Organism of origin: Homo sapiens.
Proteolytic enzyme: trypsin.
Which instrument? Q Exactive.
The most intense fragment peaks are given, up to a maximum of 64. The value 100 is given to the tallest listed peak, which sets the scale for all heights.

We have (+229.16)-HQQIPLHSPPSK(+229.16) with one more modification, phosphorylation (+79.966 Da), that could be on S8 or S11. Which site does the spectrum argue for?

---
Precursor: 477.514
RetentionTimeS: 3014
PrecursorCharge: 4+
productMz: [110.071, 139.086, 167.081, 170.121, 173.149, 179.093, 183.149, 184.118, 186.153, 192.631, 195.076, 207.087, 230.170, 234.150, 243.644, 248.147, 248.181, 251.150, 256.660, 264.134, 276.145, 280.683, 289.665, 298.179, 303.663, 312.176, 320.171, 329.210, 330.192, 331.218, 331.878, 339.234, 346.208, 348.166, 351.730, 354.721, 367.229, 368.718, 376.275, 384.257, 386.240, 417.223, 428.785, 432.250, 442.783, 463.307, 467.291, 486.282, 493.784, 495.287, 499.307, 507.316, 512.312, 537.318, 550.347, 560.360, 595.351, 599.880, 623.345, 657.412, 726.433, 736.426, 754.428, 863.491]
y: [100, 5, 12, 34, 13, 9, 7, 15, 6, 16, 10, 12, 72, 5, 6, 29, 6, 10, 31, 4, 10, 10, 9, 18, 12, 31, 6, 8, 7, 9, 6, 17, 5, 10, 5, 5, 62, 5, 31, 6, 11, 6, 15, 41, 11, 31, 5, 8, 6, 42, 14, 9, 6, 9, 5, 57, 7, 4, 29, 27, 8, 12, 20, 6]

There is a fit between y2 at 463.307, y3 at 560.360 and y4 at 657.412 and S8, and none between y2 at 463.307, y3 at 560.360 and y4 at 657.412 and S11. Answer: S8 ((+229.16)-HQQIPLHS(+79.97)PPSK(+229.16)).

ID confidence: high
Assigned peaks: 376.28 y1, 463.31 y2, 560.36 y3, 280.68 y3(2+), 657.41 y4, 329.21 y4(2+), 367.23 b1, 184.12 b1(2+), 495.29 b2, 248.15 b2(2+), 623.35 b3, 312.18 b3(2+), 736.43 b4, 368.72 b4(2+), 726.43 y5-98, 863.49 y6-98, 432.25 y6-98(2+), 537.32 y8-98(2+), 303.66 b3-17(2+), 339.23 a1, 467.29 a2, 595.35 a3, 251.15 LH internal, 110.07 H immonium, 230.17 cleaved tag